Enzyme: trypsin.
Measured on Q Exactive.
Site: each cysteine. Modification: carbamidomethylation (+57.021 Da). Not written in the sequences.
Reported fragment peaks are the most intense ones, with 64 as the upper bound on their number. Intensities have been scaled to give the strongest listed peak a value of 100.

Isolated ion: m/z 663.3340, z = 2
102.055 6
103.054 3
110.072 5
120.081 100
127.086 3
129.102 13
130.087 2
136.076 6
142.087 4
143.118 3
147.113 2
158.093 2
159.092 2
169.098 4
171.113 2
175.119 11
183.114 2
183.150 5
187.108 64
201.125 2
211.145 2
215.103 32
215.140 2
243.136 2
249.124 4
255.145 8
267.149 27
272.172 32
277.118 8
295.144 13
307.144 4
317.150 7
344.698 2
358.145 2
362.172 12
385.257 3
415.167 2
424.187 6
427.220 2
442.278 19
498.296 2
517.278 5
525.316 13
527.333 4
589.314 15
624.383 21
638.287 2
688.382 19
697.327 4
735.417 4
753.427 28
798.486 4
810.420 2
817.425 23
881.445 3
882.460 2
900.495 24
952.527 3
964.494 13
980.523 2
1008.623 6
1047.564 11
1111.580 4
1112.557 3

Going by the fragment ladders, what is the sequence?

Charge 2+ and m/z 663.3340 put the neutral mass of the precursor at 1324.653 Da.

y ladder as read from the C-terminus, with water plus a proton (19.018) as the base:
y1 175.119: +156.101 = R
y2 272.172: +97.053 = P
y3 385.257: +113.085 = L/I
y4 442.278: +57.021 = G
y5 589.314: +147.036 = M(+15.99)
y6 688.382: +99.068 = V
y7 817.425: +129.043 = E
y8 964.494: +147.069 = F
The whole peptide (MH+) lies 361.17 above the last y ion, matching residues left unassigned

b series read N-terminus first; origin at a proton (1.007):
b2 215.103: +214.096 = a gap (could be D + V, in either order)
b3 362.172: +147.069 = F
b5 638.287: +276.115 = a gap (could be E + F, in either order)

The steps fix {214.096}FFEVM[+15.9949]GLPR, where a mass stands for residues that they leave open. L = Leu or Ile.

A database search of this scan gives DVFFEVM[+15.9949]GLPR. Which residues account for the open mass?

- DV: calculated 214.095, observed 214.096
Its calculated mass is 1324.649 Da, and the precursor gives 1324.653.

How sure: firm
Peak assignments: y1 = 175.119, y2 = 272.172, y3 = 385.257, y4 = 442.278, y5 = 589.314, y6 = 688.382, y6²⁺ = 344.698, y7 = 817.425, y8 = 964.494, b2 = 215.103, b3 = 362.172, b5 = 638.287, y1-NH3 = 158.093, y2-NH3 = 255.145, y5-CH4SO = 525.316, y6-CH4SO = 624.383, y7-CH4SO = 753.427, y8-CH4SO = 900.495, y9-CH4SO = 1047.564, a2 = 187.108, GL-CO internal = 143.118, GL internal = 171.113, LP-CO internal = 183.150, LP internal = 211.145, FE-CO internal = 249.124, FF-CO internal = 267.149, FE internal = 277.118, FF internal = 295.144, FFE internal = 424.187, imm E = 102.055, imm F = 120.081